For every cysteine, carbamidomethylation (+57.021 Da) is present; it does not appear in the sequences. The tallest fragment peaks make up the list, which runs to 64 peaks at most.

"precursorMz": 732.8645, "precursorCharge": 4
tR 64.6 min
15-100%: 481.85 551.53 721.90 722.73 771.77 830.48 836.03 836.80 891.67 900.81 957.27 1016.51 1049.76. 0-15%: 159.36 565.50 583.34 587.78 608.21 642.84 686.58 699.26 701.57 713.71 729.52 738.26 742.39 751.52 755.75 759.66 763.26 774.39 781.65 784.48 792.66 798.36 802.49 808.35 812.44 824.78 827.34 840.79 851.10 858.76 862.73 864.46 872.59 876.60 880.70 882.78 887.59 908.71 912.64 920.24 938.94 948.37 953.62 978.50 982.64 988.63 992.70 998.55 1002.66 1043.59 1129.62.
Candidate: ICALDGAEWLEEVPEDTAVERLKER
How sure: 90%
Runners-up: n/a
Mods: only the fixed ones | Elemental formula: C126H202N34O44S | Precursor error: -1.6 ppm | Matched intensity: 46% | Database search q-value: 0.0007 | Neutral mass: 2927.429 Da
What each peak is: y12³⁺ (481.85) | y9²⁺ (551.53) | y5 (701.57) | y12²⁺ (721.90) | y13²⁺ (771.77) | b14²⁺ (792.66) | a8 (802.49) | b8-H2O (812.44) | b8 or y6 (830.48) | y14²⁺ (836.03) | y15-H2O²⁺ (891.67) | y15²⁺ (900.81) | y7-NH3 (912.64) | y16²⁺ (957.27) | y8-H2O (982.64) | a9 (988.63) | b9-H2O (998.55) | b9 (1016.51) | b10 (1129.62)

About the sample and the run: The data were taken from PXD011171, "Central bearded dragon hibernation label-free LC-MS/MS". Sample from Pogona vitticeps. Protease: trypsin. Acquisition instrument: Orbitrap Fusion Lumos. Fragments were measured at unit resolution, so match them within 0.5 m/z.